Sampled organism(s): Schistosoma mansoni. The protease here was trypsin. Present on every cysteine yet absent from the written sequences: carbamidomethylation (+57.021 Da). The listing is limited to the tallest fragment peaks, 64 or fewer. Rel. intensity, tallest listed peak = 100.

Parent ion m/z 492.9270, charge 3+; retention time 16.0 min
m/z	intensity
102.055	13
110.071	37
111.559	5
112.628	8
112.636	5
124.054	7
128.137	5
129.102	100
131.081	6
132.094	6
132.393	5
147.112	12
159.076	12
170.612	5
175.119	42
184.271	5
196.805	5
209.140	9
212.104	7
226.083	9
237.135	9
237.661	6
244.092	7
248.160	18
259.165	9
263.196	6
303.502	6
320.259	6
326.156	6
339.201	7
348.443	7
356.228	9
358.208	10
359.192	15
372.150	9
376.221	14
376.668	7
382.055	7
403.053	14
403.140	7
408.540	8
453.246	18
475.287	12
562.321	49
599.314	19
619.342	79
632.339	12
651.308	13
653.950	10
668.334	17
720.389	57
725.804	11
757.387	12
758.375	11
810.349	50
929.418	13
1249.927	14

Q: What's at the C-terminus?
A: K = lysine.

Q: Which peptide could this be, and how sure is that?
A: KVQNESATGSVQTK
Certainty: secure
Alternatives: none

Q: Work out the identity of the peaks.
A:
m/z 102.055: imm E
m/z 129.102: y1-H2O
m/z 147.112: y1
m/z 248.160: y2
m/z 339.201: b3-NH3
m/z 356.228: b3
m/z 358.208: y3-H2O
m/z 359.192: y3-NH3
m/z 372.150: internal QNE
m/z 376.221: y3
m/z 453.246: b4-NH3
m/z 475.287: y4
m/z 562.321: y5
m/z 599.314: b5
m/z 619.342: y6
m/z 668.334: b6-H2O
m/z 720.389: y7
m/z 757.387: b7

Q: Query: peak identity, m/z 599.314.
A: m/z 599.314 represents b5, namely the first 5 residues (KVQNE), charge 1+.

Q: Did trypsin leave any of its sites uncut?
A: The sequence shows 1: after K1.

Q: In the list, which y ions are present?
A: y1, y2, y3, y4, y5, y6 and y7.

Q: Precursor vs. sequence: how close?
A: Referenced to the computed m/z of 492.9266, the error is +0.8 ppm.